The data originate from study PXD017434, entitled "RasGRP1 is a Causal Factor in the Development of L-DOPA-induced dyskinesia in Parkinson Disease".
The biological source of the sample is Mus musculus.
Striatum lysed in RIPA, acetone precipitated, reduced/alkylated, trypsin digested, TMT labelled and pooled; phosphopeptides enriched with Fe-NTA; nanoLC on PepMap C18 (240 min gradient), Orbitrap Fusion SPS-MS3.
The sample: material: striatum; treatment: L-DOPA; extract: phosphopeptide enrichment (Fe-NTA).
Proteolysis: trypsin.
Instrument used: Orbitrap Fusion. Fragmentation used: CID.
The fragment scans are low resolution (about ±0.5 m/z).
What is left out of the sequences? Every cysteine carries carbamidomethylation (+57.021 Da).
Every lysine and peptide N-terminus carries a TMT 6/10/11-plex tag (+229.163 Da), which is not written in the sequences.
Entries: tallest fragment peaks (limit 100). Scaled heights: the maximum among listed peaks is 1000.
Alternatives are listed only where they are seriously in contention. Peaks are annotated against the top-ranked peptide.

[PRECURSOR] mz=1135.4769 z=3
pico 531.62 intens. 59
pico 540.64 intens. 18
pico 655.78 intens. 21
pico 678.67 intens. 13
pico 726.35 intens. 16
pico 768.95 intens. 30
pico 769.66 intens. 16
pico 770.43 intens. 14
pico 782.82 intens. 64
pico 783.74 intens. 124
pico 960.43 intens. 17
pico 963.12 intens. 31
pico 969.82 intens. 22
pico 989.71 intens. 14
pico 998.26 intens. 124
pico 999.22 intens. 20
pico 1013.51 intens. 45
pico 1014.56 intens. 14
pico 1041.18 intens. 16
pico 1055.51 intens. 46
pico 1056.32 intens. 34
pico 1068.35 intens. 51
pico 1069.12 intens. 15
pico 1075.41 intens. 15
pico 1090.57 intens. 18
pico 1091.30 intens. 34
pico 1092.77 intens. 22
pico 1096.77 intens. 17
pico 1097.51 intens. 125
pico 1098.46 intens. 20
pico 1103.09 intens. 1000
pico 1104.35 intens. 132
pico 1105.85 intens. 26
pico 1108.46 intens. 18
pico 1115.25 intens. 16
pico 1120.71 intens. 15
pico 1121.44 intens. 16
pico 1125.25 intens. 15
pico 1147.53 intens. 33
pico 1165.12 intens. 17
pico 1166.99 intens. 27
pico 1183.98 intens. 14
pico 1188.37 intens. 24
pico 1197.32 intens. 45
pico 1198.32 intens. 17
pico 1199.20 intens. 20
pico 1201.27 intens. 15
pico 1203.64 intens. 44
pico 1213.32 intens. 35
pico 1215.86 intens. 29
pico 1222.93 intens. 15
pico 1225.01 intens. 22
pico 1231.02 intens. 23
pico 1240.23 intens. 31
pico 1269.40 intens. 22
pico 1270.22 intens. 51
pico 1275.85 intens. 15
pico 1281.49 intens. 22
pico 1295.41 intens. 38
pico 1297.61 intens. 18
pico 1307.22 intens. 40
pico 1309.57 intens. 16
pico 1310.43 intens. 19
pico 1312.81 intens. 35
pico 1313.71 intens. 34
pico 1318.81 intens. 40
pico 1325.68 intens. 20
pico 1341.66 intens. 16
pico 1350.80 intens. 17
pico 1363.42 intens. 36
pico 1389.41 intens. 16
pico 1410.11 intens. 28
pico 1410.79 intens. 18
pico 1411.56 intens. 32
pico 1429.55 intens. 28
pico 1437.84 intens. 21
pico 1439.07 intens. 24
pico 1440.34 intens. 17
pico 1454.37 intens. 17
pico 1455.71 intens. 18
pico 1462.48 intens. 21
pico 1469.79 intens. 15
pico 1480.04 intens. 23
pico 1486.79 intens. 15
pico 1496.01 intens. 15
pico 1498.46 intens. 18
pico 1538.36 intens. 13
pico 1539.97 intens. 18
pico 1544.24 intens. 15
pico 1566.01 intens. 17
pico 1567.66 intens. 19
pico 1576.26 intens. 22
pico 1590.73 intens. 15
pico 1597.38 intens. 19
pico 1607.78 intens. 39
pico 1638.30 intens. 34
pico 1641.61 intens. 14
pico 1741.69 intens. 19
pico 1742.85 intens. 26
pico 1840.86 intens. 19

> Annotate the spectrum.
1013.51 [y8+] | 1295.41 [y10+ +S[Phospho]D] | 1307.22 [y18++] | 1437.84 [y20++ +FN] | 1092.77 [b7+] | 998.26 [b12++] | 1055.51 [b13++ +D] | 1318.81 [b17++] | 1742.85 [y14-H3PO4+] | 1147.53 [b15-H3PO4++] | 1103.09 [precursor-H3PO4+++] | 1014.56 [y8+ M+1]

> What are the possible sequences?
SVDFNNWKDWEDDS[Phospho]DEDMSNFDR, 0.98

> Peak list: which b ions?
b7, b12, b13 and b17.